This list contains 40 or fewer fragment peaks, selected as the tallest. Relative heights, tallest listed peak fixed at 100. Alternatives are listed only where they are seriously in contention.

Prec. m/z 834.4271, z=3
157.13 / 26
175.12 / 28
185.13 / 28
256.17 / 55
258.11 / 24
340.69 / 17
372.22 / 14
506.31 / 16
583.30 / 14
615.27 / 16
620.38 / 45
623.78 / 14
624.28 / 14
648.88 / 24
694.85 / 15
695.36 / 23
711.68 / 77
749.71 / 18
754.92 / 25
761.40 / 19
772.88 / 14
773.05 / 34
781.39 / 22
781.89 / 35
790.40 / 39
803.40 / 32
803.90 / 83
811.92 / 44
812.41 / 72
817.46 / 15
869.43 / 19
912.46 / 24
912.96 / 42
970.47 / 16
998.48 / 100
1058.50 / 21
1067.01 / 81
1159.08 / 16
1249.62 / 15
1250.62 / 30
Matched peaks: y1 (175.12), y14++ (912.46), y16++ (998.48), y17++ (1067.01), y19++ (1159.08), y19+++ (773.05), b2 (185.13), b3 (256.17), b5 (506.31), b14++ (781.89), b16++ (912.96), y17-NH3++ (1058.50), b14-H2O++ (772.88), a2 (157.13)
Proposed peptide: ALAIHGDKNQQDRDYVLNQFR
Reliability: 90%
PTMs: none
Elemental formula: C108H169N35O34
Calculated mass: 2500.2571 Da
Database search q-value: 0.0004
Residues the ladder does not order: A1-L2, G6-D7, K8-D14, Y15-V16, L17-F20

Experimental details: Enzyme: trypsin. Spectra from Orbitrap Fusion.